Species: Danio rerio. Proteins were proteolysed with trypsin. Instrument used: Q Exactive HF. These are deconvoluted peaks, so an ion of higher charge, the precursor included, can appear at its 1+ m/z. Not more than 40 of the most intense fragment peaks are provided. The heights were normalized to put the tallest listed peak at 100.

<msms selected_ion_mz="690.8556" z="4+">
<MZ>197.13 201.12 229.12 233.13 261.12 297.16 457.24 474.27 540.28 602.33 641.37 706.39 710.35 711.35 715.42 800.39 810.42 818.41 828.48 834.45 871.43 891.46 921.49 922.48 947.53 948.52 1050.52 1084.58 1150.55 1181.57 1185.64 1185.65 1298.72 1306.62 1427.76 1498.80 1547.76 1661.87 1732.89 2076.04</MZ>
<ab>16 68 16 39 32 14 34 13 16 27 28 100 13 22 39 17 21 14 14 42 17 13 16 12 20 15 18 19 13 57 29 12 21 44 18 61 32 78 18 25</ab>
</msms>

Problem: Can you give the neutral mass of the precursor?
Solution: 2759.393 Da [(m/z − 1.00728) × 4].

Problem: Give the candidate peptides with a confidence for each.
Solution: EVPYPVTQNAYAEITHLQPGTLYR
Conf.: very high, 98%

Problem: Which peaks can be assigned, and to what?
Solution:
m/z 197.13: internal-VP
m/z 201.12: a2
m/z 229.12: b2
m/z 233.13: internal-PY-CO
m/z 261.12: internal-PY
m/z 457.24: internal-VPYP
m/z 474.27: y8++
m/z 540.28: internal-PVTQN
m/z 706.39: y6
m/z 834.45: y7
m/z 947.53: y8
m/z 1084.58: y9
m/z 1185.64: y10
m/z 1298.72: y11
m/z 1427.76: y12
m/z 1498.80: y13
m/z 1661.87: y14
m/z 1732.89: y15
m/z 2076.04: y18

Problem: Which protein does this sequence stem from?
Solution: Fibronectin (fn1a, B0S602), residues 951 to 974.

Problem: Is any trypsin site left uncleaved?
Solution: No.